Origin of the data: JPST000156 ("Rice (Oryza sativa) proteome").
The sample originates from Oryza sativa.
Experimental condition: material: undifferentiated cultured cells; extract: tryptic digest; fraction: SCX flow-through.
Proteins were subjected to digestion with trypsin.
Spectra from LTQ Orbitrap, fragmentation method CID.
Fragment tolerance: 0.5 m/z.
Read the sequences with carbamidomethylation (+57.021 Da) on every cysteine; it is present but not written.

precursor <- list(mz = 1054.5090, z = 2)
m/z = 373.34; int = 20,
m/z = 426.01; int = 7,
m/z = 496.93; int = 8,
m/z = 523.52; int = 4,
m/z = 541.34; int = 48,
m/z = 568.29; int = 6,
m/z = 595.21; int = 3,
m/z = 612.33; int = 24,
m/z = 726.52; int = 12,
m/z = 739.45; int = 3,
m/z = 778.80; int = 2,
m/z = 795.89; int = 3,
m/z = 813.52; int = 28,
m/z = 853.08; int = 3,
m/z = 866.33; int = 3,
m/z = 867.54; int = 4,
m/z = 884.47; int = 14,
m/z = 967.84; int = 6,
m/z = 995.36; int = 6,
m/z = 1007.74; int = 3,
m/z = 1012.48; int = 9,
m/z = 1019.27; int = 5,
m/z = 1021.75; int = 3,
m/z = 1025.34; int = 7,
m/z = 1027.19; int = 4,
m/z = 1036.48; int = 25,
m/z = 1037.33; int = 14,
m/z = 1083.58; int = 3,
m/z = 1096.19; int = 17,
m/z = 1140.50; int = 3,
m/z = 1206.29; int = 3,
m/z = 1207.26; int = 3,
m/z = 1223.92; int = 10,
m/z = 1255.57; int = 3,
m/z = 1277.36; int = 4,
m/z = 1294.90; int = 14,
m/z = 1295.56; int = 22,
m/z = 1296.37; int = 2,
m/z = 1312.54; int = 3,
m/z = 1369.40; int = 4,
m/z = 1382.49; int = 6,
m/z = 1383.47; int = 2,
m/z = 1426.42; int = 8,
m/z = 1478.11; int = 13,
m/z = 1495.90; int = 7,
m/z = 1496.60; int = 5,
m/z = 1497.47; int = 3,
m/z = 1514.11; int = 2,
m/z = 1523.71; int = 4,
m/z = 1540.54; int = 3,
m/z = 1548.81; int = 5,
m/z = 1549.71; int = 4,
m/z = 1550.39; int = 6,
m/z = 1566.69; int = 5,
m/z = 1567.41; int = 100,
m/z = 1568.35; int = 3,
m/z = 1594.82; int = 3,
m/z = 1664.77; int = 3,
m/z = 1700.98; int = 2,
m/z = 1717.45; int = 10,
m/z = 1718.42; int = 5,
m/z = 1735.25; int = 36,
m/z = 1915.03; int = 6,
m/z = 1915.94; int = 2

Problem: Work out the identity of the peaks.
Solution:
- b19, 1567.41
- y5, 541.34
- y8, 813.52
- y6, 612.33
- b16, 1295.56
- y3, 373.34
- b14, 1096.19
- y9, 884.47
- y7, 726.52
- y10, 1012.48
- y16, 1426.42
- b13, 1025.34
- b17, 1382.49
- b7, 568.29
- y10-NH3, 995.36
- b18, 1496.60
- y9-NH3, 867.54
- y17-NH3, 1523.71
- y14, 1312.54
- y13, 1255.57
- y12, 1140.50
- b9, 739.45
- b18 isotope, 1497.47
- y17, 1540.54
- y9-H2O, 866.33
- y18-NH3, 1594.82
- y11, 1083.58
- b19 isotope, 1568.35
- y6-NH3, 595.21
- b16 isotope, 1296.37
- b17 isotope, 1383.47

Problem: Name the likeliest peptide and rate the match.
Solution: [+42.0106]-AAAAVAANGGGDGAQASNAPAPTR
Confidence: 99%

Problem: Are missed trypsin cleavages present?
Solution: No missed sites.